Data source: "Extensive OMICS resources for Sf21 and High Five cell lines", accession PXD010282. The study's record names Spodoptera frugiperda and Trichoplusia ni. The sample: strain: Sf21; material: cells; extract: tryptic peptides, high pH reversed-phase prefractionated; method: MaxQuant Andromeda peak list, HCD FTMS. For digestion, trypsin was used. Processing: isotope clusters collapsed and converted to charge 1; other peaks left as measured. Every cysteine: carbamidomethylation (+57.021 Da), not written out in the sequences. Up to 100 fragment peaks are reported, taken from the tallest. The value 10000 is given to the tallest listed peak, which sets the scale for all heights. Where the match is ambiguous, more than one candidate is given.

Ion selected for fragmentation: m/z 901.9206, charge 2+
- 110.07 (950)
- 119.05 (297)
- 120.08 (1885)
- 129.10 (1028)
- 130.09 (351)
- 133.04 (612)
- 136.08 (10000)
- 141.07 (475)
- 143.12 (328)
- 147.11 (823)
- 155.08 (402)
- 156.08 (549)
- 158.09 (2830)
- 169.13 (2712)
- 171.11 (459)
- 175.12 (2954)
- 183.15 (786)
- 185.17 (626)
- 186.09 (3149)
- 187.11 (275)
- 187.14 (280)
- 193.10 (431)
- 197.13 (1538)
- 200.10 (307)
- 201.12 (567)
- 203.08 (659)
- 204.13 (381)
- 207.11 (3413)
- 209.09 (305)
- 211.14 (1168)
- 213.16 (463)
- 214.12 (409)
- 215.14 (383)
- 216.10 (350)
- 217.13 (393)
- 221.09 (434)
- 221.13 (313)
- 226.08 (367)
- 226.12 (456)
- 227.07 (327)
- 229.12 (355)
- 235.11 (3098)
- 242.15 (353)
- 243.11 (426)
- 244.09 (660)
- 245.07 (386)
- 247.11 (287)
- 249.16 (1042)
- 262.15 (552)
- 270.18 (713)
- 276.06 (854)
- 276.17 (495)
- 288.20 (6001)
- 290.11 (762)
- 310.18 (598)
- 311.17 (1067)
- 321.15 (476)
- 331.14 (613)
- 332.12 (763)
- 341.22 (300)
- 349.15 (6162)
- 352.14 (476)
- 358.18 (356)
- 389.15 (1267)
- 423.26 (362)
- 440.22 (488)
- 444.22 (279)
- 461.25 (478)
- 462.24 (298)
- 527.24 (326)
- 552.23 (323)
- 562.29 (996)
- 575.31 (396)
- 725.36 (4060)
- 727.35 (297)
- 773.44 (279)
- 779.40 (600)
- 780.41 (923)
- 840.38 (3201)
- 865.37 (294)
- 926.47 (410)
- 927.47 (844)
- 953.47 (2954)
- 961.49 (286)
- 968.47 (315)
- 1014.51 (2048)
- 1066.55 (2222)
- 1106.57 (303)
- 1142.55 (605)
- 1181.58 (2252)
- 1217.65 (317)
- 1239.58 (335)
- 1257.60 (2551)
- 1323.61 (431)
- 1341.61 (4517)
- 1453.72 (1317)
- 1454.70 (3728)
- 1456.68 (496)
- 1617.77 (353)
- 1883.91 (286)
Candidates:
- NAYLCDLLDYTNATR [99%]
Error: -2.1 ppm
Bond coverage: 12 of 14
Precursor neutral mass: 1801.827 Da
Order not shown by the fragments: N1-A2, N12-A13
Assigned peaks:
m/z 175.12: y1
m/z 276.17: y2
m/z 461.25: y4
m/z 562.29: y5
m/z 725.36: y6
m/z 840.38: y7
m/z 953.47: y8
m/z 1066.55: y9
m/z 1181.58: y10
m/z 1341.61: y11
m/z 1454.70: y12
m/z 186.09: b2
m/z 349.15: b3
m/z 462.24: b4
m/z 1323.61: y11-H2O
m/z 331.14: b3-H2O
m/z 332.12: b3-NH3
m/z 444.22: b4-H2O
m/z 158.09: a2
m/z 321.15: a3
m/z 201.12: int. DL-CO
m/z 207.11: int. AY-CO
m/z 216.10: int. TN
m/z 229.12: int. DL
m/z 235.11: int. AY
m/z 276.06: int. CD
m/z 389.15: int. LCD
m/z 133.04: Imm-C(cam)
m/z 136.08: Imm-Y